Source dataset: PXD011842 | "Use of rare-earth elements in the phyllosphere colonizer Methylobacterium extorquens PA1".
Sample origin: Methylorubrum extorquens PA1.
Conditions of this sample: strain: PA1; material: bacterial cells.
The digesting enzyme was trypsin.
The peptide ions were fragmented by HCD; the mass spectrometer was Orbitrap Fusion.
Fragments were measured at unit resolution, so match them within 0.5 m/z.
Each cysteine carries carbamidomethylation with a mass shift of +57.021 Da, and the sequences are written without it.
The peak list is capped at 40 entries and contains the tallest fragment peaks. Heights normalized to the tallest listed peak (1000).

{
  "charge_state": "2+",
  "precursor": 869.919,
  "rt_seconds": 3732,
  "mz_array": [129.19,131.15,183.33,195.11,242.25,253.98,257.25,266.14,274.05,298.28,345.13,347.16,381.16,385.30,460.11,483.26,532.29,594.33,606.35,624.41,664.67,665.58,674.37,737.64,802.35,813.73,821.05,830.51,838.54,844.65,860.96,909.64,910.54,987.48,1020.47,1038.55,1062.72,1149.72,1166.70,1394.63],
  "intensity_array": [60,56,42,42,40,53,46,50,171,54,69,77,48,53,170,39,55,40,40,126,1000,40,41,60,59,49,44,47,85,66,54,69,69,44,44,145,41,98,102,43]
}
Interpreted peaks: y3 (381.16) | y6 (624.41) | y7 (737.64) | y8 (838.54) | y9 (909.64) | y10 (1038.55) | y11 (1166.70) | y13 (1394.63) | b2 (274.05) | b3 (345.13) | b4 (460.11) | b7 (830.51) | y1-H2O (129.19) | y6-H2O (606.35) | y10-H2O (1020.47) | y11-NH3 (1149.72) | a7 (802.35) | precursor-H2O++ (860.96)
Top candidate: LCADLQEATLAGDYAK
Confidence: firm, 99%
Runners-up: nothing close
PTMs: only the fixed ones; Formula: C74H119N19O27S; Calculated mass: 1737.8244 Da; Bonds covered: 10 of 15; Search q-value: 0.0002; Protein: 4-hydroxy-tetrahydrodipicolinate synthase (dapA, A0AAX3WB87); Position in protein: 218-233; Neutral mass: 1737.823 Da; Residues whose order the peaks leave open: L1-C2, A11-D13, Y14-K16